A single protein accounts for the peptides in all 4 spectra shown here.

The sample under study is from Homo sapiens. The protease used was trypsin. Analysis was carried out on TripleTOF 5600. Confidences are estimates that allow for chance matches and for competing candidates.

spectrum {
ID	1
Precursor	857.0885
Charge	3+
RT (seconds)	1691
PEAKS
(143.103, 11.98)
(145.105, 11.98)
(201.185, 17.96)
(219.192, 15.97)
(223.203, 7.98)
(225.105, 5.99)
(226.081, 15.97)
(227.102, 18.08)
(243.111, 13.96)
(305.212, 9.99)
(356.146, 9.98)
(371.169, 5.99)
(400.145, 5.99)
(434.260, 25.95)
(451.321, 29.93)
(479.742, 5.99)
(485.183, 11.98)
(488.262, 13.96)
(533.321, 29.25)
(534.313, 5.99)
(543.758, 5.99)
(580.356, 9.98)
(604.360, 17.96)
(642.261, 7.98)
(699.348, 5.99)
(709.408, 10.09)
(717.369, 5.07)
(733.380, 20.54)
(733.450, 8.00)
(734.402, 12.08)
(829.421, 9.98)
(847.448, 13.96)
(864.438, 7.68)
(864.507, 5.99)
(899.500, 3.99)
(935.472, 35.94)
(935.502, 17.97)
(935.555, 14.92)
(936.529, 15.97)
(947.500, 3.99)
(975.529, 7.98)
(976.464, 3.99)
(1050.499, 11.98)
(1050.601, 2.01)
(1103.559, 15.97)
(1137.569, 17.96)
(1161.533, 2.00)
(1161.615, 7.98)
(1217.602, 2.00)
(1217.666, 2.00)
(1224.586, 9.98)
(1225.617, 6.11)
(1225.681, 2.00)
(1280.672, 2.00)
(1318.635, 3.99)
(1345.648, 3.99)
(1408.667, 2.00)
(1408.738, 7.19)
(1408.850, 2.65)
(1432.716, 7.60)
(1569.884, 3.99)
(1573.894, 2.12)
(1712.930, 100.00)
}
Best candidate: [+304.2054]-EVAENQQNQSSDPEEEK[+304.2054]
P(correct): 99%
Also possible: none close
Ion assignments:
  305.21 tag ion
  356.15 int. PEE
  371.17 int. NQQ
  434.26 b1
  451.32 y1
  533.32 b2
  580.36 y2
  604.36 b3
  709.41 y3
  829.42 b5-H2O
  847.45 b5
  935.50 y5
  1103.56 b7
  1137.57 y7
  1217.60 b8
  1224.59 y8
  1345.65 b9
  1432.72 b10

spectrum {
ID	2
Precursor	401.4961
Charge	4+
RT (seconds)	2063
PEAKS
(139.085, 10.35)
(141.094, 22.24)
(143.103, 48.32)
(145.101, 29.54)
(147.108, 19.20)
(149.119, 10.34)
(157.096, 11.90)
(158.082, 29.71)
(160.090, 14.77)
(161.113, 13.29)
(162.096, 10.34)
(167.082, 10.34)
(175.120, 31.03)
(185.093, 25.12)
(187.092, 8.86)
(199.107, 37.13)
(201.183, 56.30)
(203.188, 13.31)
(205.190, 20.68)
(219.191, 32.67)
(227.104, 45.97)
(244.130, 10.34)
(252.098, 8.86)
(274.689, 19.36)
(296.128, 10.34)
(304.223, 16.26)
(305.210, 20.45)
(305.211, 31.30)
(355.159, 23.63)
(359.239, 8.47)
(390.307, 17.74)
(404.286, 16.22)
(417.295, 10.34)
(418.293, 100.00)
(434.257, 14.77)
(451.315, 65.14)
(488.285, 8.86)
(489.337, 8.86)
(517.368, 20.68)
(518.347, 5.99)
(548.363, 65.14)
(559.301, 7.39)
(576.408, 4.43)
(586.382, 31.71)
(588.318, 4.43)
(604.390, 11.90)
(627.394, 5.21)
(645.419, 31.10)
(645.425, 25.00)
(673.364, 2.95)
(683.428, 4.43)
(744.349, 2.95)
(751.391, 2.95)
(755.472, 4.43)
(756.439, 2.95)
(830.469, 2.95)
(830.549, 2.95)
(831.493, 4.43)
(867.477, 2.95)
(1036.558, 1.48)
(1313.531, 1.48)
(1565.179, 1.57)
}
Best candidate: [+304.2054]-LVSPEQPPK[+304.2054]
P(correct): 99%
Also possible: none close
Ion assignments:
  274.69 y2^2
  305.21 tag ion
  355.16 int. PEQ
  390.31 a1
  418.29 b1
  451.32 y1
  517.37 b2
  548.36 y2
  576.41 a3
  586.38 b3-H2O
  604.39 b3
  645.43 y3
  683.43 b4-H2O
  755.47 y4-H2O
  756.44 y4-NH3

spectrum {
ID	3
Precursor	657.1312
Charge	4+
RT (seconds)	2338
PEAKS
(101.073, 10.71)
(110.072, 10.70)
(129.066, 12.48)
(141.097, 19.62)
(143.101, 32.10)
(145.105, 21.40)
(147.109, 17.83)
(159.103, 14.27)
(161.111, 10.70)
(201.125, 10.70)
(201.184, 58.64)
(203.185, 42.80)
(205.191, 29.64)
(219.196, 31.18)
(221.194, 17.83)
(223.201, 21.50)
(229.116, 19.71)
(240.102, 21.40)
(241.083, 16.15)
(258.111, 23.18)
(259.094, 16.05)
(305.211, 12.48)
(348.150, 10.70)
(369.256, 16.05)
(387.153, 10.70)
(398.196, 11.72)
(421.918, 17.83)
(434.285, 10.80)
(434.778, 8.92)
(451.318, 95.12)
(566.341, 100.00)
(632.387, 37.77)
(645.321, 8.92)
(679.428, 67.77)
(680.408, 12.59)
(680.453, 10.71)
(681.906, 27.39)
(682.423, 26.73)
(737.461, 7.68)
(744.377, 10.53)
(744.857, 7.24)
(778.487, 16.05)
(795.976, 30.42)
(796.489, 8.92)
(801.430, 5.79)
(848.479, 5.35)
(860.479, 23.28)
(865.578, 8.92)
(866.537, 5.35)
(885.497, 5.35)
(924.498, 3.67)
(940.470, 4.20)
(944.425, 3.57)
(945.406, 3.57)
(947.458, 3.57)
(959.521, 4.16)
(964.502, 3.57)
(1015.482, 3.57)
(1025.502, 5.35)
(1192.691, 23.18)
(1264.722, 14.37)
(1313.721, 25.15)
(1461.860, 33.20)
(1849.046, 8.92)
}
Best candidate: [+304.2054]-K[+304.2054]EPTQAVVEEQVLDK[+304.2054]
P(correct): 99%
Also possible: none close
Ion assignments:
  305.21 tag ion
  369.26 b1^2
  398.20 int. PTQA
  434.29 y1-NH3
  451.32 y1
  566.34 y2
  632.39 b6^2
  679.43 y3
  681.91 b7^2
  778.49 y4
  795.98 b9^2
  860.48 b10^2
  866.54 b2
  924.50 b11^2
  1192.69 b5
  1461.86 b8

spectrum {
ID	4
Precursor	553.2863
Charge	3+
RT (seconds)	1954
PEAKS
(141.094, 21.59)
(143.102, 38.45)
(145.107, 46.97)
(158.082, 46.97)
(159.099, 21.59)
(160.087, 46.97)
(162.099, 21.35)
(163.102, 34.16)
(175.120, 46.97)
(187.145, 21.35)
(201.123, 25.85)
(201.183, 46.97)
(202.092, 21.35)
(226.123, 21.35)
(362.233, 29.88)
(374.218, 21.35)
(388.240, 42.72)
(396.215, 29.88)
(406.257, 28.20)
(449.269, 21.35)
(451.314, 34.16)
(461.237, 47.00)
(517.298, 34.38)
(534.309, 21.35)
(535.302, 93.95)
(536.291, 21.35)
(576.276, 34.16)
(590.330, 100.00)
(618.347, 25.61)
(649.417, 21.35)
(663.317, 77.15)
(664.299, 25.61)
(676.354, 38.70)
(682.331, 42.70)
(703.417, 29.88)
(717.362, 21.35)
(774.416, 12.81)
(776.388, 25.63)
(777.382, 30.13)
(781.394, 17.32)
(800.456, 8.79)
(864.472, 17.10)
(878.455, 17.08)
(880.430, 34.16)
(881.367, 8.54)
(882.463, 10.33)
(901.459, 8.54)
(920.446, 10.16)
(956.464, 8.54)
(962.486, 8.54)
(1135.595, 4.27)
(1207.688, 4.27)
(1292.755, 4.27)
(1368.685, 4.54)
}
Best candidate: [+304.2054]-TEM[+15.9949]VTISDASQR
P(correct): 99%
Also possible: none close
Ion assignments:
  175.12 y1
  406.26 b1
  517.30 b2-H2O
  535.30 b2
  576.28 y5
  663.32 y6
  682.33 b3
  776.39 y7
  781.39 b4
  882.46 b5

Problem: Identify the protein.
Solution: Band 4.1-like protein 2 (EPB41L2, O43491).

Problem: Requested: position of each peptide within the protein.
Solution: EVAENQQNQSSDPEEEK (29-45), KEPTQAVVEEQVLDK (100-114), LVSPEQPPK (497-505), TEMVTISDASQR (875-886).

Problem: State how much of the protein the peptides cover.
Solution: The peptides cover 53 of the 1005 residues, i.e. 5%.